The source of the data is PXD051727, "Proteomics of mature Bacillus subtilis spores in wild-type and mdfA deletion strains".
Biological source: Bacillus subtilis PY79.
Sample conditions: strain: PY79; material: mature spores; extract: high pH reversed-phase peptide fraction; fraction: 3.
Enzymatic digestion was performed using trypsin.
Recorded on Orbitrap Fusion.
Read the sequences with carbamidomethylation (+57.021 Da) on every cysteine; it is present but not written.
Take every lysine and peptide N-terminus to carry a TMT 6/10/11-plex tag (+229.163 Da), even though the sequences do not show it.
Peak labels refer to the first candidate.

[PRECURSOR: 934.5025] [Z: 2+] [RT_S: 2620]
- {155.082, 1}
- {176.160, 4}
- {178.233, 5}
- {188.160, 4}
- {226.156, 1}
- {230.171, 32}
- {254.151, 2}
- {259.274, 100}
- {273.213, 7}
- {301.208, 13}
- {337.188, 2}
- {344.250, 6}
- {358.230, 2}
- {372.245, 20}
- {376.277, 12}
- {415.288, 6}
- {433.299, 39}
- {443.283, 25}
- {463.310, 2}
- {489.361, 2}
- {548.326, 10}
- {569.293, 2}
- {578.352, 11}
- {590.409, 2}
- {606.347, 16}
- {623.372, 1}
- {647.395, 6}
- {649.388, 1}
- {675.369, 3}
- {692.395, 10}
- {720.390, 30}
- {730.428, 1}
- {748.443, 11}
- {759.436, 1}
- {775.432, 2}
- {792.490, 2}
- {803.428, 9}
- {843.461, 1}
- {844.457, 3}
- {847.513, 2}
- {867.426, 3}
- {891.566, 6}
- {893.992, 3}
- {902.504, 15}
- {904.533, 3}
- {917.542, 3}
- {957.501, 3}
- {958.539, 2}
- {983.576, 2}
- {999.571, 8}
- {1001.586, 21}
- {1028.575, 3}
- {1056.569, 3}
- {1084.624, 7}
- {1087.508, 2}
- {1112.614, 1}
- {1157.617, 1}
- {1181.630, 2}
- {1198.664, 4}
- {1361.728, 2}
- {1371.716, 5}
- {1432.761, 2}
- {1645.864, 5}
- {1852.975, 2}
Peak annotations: internal PG 155.082; cleaved tag 230.171; internal PGV 254.151; a1 273.213; b1 301.208; a2 344.250; b2 372.245; y1 376.277; a3 415.288; y2 433.299; b3 443.283; y3 548.326; internal PGVTVD 569.293; a4 578.352; b4 606.347; y4 647.395; a5 692.395; b5 720.390; y5-H2O 730.428; y5 748.443; b6-CH4SO 803.428; y6 847.513; b6 867.426; prec-CH4SO²⁺ 902.504; y7 904.533; b8-CH4SO 957.501; y8-H2O 983.576; y8 1001.586; b9-CH4SO 1056.569; y9-CH4SO 1084.624; b10-CH4SO 1157.617; y10-CH4SO 1198.664; y11-CH4SO 1361.728; b12-CH4SO 1371.716; y12-CH4SO 1432.761
Rank 1: AAAYNM[+15.9949]PGVTVDGK
P(correct): 0.99
Theoretical neutral mass: 1866.9915 Da | Error: -0.6 ppm | Bond coverage: 13 of 13 | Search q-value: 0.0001 | Taxon: Bacillus subtilis | Precursor neutral mass: 1866.990 Da